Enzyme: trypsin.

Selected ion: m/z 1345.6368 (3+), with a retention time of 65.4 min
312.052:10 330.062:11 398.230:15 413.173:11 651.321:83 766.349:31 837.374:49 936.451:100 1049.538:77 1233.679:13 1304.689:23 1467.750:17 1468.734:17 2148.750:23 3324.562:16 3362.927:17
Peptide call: LVAEAAC[Carbamidomethyl]AEGETIHNM[Oxidation]PGGVDSDQVYAALLVADQYGQR
Certainty: 0.60
Measured neutral mass: 4033.889 Da
Annotation: 651.321: y5, 766.349: y6, 837.374: y7, 936.451: y8, 1049.538: y9, 1233.679: y11, 1304.689: y12, 1467.750: y13